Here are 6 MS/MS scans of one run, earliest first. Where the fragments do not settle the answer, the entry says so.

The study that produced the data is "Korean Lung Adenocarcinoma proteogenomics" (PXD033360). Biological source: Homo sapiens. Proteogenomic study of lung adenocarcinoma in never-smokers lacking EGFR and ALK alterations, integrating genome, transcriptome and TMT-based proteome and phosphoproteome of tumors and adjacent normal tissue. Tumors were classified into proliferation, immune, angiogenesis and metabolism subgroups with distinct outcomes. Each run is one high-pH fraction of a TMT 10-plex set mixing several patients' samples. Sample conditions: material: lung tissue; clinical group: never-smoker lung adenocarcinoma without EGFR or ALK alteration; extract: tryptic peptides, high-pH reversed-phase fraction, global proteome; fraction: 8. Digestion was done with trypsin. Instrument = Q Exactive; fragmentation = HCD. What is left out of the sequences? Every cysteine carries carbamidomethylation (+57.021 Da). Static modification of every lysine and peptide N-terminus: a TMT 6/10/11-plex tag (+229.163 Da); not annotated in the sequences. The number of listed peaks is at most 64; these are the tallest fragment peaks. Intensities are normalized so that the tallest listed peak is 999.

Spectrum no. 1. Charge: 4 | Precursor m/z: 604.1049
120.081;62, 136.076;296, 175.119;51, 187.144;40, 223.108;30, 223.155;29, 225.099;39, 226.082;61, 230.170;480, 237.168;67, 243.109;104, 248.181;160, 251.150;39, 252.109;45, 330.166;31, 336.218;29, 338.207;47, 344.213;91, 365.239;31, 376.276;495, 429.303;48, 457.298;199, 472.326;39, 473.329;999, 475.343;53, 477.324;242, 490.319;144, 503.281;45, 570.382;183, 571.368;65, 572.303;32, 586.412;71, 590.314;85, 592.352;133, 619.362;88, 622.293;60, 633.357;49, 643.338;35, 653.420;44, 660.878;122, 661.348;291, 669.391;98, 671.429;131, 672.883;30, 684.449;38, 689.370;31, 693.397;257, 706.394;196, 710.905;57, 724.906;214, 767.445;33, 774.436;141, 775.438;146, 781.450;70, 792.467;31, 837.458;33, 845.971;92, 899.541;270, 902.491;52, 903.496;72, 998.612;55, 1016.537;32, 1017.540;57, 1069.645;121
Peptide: NLITLDVAHNQLEHLPK, probability 99%
Peptide ends: one end was not made by the enzyme
Labelled peaks:
120.081;62 <?>, 136.076;296 <?>, 175.119;51 <?>, 187.144;40 <?>, 223.108;30 <?>, 223.155;29 <internal-HL-CO>, 225.099;39 <?>, 226.082;61 <?>, 230.170;480 <intact tag>, 237.168;67 <y2++>, 243.109;104 <internal-NQ>, 248.181;160 <?>, 251.150;39 <internal-HL>, 252.109;45 <internal-HN>, 330.166;31 <internal-TLD>, 336.218;29 <?>, 338.207;47 <?>, 344.213;91 <b1>, 365.239;31 <?>, 376.276;495 <y1>, 429.303;48 <a2>, 457.298;199 <b2>, 472.326;39 <?>, 473.329;999 <y2>, 475.343;53 <?>, 477.324;242 <?>, 490.319;144 <?>, 503.281;45 <?>, 570.382;183 <b3>, 571.368;65 <?>, 572.303;32 <?>, 586.412;71 <y3>, 590.314;85 <?>, 592.352;133 <?>, 619.362;88 <?>, 622.293;60 <?>, 633.357;49 <?>, 643.338;35 <?>, 653.420;44 <b4-H2O>, 660.878;122 <b10++>, 661.348;291 <?>, 669.391;98 <?>, 671.429;131 <b4>, 672.883;30 <y9++>, 684.449;38 <?>, 689.370;31 <?>, 693.397;257 <?>, 706.394;196 <?>, 710.905;57 <?>, 724.906;214 <b11++>, 767.445;33 <?>, 774.436;141 <?>, 775.438;146 <?>, 781.450;70 <b12++>, 792.467;31 <?>, 837.458;33 <b13-NH3++>, 845.971;92 <b13++>, 899.541;270 <b6>, 902.491;52 <?>, 903.496;72 <?>, 998.612;55 <b7>, 1016.537;32 <?>, 1017.540;57 <?>, 1069.645;121 <b8>

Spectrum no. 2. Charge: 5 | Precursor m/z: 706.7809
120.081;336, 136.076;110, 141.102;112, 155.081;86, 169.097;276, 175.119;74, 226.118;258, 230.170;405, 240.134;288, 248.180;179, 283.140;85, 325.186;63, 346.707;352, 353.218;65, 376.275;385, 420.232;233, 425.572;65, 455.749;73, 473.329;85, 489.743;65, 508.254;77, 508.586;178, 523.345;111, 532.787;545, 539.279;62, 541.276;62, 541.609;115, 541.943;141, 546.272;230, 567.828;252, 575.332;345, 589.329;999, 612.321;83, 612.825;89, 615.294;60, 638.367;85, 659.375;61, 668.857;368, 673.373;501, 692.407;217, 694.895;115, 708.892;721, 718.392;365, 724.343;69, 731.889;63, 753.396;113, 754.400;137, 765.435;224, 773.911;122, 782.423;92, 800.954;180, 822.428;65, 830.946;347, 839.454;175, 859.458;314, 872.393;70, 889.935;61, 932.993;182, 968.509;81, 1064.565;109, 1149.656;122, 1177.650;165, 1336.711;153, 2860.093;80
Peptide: RMP(ox)GTDAPGIPAALAFGPQVSDTLLDCRK selected as M+1, probability 40%; alternatively RMPGTDAP(ox)GIPAALAFGPQVSDTLLDCRK selected as M+1, probability 30%; alternatively RM(ox)PGTDAPGIPAALAFGPQVSDTLLDCRK selected as M+1, probability 15%; alternatively anything else, probability 15%
Labelled peaks, assuming the first:
120.081;336 <Imm-F>, 136.076;110 <?>, 141.102;112 <?>, 155.081;86 <?>, 169.097;276 <?>, 175.119;74 <?>, 226.118;258 <internal-APG>, 230.170;405 <intact tag>, 240.134;288 <internal-PAA>, 248.180;179 <?>, 283.140;85 <internal-GPQ>, 325.186;63 <internal-PQV>, 346.707;352 <y3++>, 353.218;65 <internal-IPAA>, 376.275;385 <y1>, 420.232;233 <?>, 425.572;65 <?>, 455.749;73 <?>, 473.329;85 <?>, 489.743;65 <?>, 508.254;77 <?>, 508.586;178 <?>, 523.345;111 <?>, 532.787;545 <?>, 539.279;62 <?>, 541.276;62 <?>, 541.609;115 <?>, 541.943;141 <?>, 546.272;230 <?>, 567.828;252 <y7++>, 575.332;345 <?>, 589.329;999 <?>, 612.321;83 <b10-H2O++>, 612.825;89 <b10-H2O++ 13C>, 615.294;60 <?>, 638.367;85 <?>, 659.375;61 <?>, 668.857;368 <y9++>, 673.373;501 <?>, 692.407;217 <y3>, 694.895;115 <?>, 708.892;721 <?>, 718.392;365 <y10++>, 724.343;69 <?>, 731.889;63 <b13-H2O++>, 753.396;113 <?>, 754.400;137 <?>, 765.435;224 <?>, 773.911;122 <y11-NH3++>, 782.423;92 <y11++>, 800.954;180 <?>, 822.428;65 <y12-NH3++>, 830.946;347 <y12++>, 839.454;175 <?>, 859.458;314 <y13++>, 872.393;70 <?>, 889.935;61 <?>, 932.993;182 <y14++>, 968.509;81 <y15++>, 1064.565;109 <?>, 1149.656;122 <?>, 1177.650;165 <?>, 1336.711;153 <y9>, 2860.093;80 <?>

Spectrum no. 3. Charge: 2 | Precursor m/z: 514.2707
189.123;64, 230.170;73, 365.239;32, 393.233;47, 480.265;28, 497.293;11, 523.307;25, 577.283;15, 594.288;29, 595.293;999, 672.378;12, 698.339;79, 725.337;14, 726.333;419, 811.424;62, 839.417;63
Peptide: YSDMIVA, probability 98%
Peptide ends: one end was not made by the enzyme
Labelled peaks:
189.123;64 <y2>, 230.170;73 <intact tag>, 365.239;32 <a1>, 393.233;47 <b1>, 480.265;28 <b2>, 497.293;11 <?>, 523.307;25 <?>, 577.283;15 <b3-H2O>, 594.288;29 <?>, 595.293;999 <b3>, 672.378;12 <?>, 698.339;79 <a4>, 725.337;14 <?>, 726.333;419 <b4>, 811.424;62 <a5>, 839.417;63 <b5>

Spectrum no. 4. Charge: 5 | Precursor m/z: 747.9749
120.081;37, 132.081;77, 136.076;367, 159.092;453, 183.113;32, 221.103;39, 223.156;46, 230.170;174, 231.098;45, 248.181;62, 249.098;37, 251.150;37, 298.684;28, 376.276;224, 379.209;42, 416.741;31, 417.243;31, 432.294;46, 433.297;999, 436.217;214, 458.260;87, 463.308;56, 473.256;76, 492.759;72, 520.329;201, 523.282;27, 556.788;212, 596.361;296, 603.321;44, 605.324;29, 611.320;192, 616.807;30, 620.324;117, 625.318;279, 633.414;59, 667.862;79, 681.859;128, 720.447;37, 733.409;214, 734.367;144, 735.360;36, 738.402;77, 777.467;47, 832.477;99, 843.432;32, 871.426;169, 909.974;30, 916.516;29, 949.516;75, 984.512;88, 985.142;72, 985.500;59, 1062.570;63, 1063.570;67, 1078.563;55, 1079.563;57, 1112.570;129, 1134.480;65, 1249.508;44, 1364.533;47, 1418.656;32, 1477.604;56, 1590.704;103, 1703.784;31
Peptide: NNFEHIQHIIIDDAQNFRTEDGDWYGK selected as M+2, probability 95%
Labelled peaks:
120.081;37 <Imm-F>, 132.081;77 <?>, 136.076;367 <Imm-Y>, 159.092;453 <Imm-W>, 183.113;32 <?>, 221.103;39 <?>, 223.156;46 <internal-HI-CO>, 230.170;174 <intact tag>, 231.098;45 <internal-TE>, 248.181;62 <?>, 249.098;37 <?>, 251.150;37 <internal-HI>, 298.684;28 <y3++>, 376.276;224 <y1>, 379.209;42 <internal-HIQ>, 416.741;31 <?>, 417.243;31 <?>, 432.294;46 <?>, 433.297;999 <y2>, 436.217;214 <b5++>, 458.260;87 <b2>, 463.308;56 <?>, 473.256;76 <?>, 492.759;72 <b6++>, 520.329;201 <?>, 523.282;27 <?>, 556.788;212 <b7++>, 596.361;296 <y3>, 603.321;44 <?>, 605.324;29 <b3>, 611.320;192 <?>, 616.807;30 <b8-NH3++>, 620.324;117 <?>, 625.318;279 <b8++>, 633.414;59 <?>, 667.862;79 <?>, 681.859;128 <b9++>, 720.447;37 <?>, 733.409;214 <?>, 734.367;144 <b4>, 735.360;36 <?>, 738.402;77 <b10++>, 777.467;47 <?>, 832.477;99 <?>, 843.432;32 <a5>, 871.426;169 <b5>, 909.974;30 <b13++>, 916.516;29 <?>, 949.516;75 <?>, 984.512;88 <b6>, 985.142;72 <?>, 985.500;59 <?>, 1062.570;63 <?>, 1063.570;67 <?>, 1078.563;55 <?>, 1079.563;57 <?>, 1112.570;129 <b7>, 1134.480;65 <?>, 1249.508;44 <?>, 1364.533;47 <?>, 1418.656;32 <?>, 1477.604;56 <?>, 1590.704;103 <?>, 1703.784;31 <?>

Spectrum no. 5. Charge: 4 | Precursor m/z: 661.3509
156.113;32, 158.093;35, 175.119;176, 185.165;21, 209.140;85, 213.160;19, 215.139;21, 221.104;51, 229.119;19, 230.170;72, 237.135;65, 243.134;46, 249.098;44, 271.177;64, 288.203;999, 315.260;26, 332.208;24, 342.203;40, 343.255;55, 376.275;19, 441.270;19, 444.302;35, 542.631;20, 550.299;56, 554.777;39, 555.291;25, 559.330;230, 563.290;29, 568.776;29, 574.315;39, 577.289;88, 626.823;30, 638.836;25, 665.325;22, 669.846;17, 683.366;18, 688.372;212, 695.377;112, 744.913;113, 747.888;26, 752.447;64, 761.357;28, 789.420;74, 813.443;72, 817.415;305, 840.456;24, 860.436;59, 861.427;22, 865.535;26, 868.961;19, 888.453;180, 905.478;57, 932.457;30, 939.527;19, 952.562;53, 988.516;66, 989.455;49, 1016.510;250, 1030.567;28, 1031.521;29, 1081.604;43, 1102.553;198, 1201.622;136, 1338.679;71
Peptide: LTDEEAQHVLEVVQRDFDLR selected as M+1, probability 99%
Labelled peaks:
156.113;32 <?>, 158.093;35 <y1-NH3>, 175.119;176 <y1>, 185.165;21 <internal-VL-CO>, 209.140;85 <internal-HV-CO>, 213.160;19 <internal-VL>, 215.139;21 <internal-LE-CO>, 221.104;51 <?>, 229.119;19 <internal-EV>, 230.170;72 <intact tag>, 237.135;65 <internal-HV>, 243.134;46 <internal-LE>, 249.098;44 <?>, 271.177;64 <y2-NH3>, 288.203;999 <y2>, 315.260;26 <a1>, 332.208;24 <?>, 342.203;40 <internal-VLE>, 343.255;55 <b1>, 376.275;19 <?>, 441.270;19 <internal-VLEV>, 444.302;35 <b2>, 542.631;20 <y13+++>, 550.299;56 <y4>, 554.777;39 <?>, 555.291;25 <?>, 559.330;230 <b3>, 563.290;29 <?>, 568.776;29 <b8-NH3++>, 574.315;39 <y9++>, 577.289;88 <b8++>, 626.823;30 <b9++>, 638.836;25 <y10++>, 665.325;22 <y5>, 669.846;17 <?>, 683.366;18 <b10++>, 688.372;212 <b4>, 695.377;112 <y11++>, 744.913;113 <y12++>, 747.888;26 <b11++>, 752.447;64 <?>, 761.357;28 <?>, 789.420;74 <a5>, 813.443;72 <y13++>, 817.415;305 <b5>, 840.456;24 <?>, 860.436;59 <?>, 861.427;22 <?>, 865.535;26 <?>, 868.961;19 <y14-NH3++>, 888.453;180 <b6>, 905.478;57 <?>, 932.457;30 <y7-NH3>, 939.527;19 <?>, 952.562;53 <?>, 988.516;66 <a7>, 989.455;49 <?>, 1016.510;250 <b7>, 1030.567;28 <?>, 1031.521;29 <y8-NH3>, 1081.604;43 <?>, 1102.553;198 <?>, 1201.622;136 <?>, 1338.679;71 <?>

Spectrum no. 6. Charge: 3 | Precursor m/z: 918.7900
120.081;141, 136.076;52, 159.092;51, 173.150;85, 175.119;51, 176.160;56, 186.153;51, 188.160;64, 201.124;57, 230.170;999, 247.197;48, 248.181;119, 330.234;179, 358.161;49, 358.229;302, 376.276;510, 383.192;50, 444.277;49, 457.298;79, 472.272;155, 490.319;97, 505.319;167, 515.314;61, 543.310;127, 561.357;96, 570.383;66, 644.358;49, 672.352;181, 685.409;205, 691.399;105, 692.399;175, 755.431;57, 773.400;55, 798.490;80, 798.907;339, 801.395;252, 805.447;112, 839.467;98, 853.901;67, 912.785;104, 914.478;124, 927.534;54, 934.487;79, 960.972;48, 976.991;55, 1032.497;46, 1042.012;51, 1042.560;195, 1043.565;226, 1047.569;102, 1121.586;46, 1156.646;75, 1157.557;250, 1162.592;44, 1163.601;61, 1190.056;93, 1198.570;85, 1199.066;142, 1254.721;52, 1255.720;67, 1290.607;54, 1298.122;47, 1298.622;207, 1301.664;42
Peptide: QNAEELQDFMRDLENWEK selected as M+1, probability 99%
Labelled peaks:
120.081;141 <Imm-F>, 136.076;52 <?>, 159.092;51 <Imm-W>, 173.150;85 <?>, 175.119;51 <?>, 176.160;56 <?>, 186.153;51 <?>, 188.160;64 <?>, 201.124;57 <?>, 230.170;999 <intact tag>, 247.197;48 <?>, 248.181;119 <?>, 330.234;179 <a1>, 358.161;49 <internal-DLE>, 358.229;302 <b1>, 376.276;510 <y1>, 383.192;50 <?>, 444.277;49 <a2>, 457.298;79 <?>, 472.272;155 <b2>, 490.319;97 <?>, 505.319;167 <y2>, 515.314;61 <a3>, 543.310;127 <b3>, 561.357;96 <?>, 570.383;66 <?>, 644.358;49 <a4>, 672.352;181 <b4>, 685.409;205 <?>, 691.399;105 <y3>, 692.399;175 <y3 13C>, 755.431;57 <?>, 773.400;55 <a5>, 798.490;80 <?>, 798.907;339 <y10++>, 801.395;252 <b5>, 805.447;112 <y4>, 839.467;98 <?>, 853.901;67 <b12++>, 912.785;104 <parent-NH3+++>, 914.478;124 <b6>, 927.534;54 <?>, 934.487;79 <y5>, 960.972;48 <?>, 976.991;55 <y13++>, 1032.497;46 <?>, 1042.012;51 <?>, 1042.560;195 <?>, 1043.565;226 <?>, 1047.569;102 <y6>, 1121.586;46 <?>, 1156.646;75 <?>, 1157.557;250 <b8>, 1162.592;44 <y7>, 1163.601;61 <y7 13C>, 1190.056;93 <y17-NH3++>, 1198.570;85 <y17++>, 1199.066;142 <y17++ 13C>, 1254.721;52 <?>, 1255.720;67 <?>, 1290.607;54 <?>, 1298.122;47 <?>, 1298.622;207 <?>, 1301.664;42 <y8-NH3>